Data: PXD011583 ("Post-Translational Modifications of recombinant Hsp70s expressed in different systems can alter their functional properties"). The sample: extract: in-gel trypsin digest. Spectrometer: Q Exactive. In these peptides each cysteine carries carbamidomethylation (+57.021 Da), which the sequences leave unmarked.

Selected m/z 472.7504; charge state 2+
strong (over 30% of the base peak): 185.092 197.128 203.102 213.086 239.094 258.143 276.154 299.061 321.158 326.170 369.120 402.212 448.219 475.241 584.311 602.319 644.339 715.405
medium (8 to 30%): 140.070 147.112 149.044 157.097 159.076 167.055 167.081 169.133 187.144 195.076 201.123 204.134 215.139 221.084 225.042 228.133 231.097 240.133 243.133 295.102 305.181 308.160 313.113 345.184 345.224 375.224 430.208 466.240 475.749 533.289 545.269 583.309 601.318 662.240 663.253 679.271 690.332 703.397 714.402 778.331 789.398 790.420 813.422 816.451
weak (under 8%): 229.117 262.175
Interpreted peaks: 147.112 -> y1, 276.154 -> y2, 601.318 -> y5, 714.402 -> y6, 231.097 -> b2, 258.143 -> y2-H2O, 583.309 -> y5-H2O, 213.086 -> b2-H2O, 326.170 -> b3-H2O, 203.102 -> a2
Candidate peptides:
1. Q(deam)TLEVPQ(deam)K	highly likely
2. Q(deam)TLEPVQ(deam)K	less likely
The order of two neighbouring residues is in doubt.
Precursor mass error: +0.0 ppm | Backbone bonds with an ion: 4 of 7 | Order not fixed by the main ion series: Q1-T2, E4-P6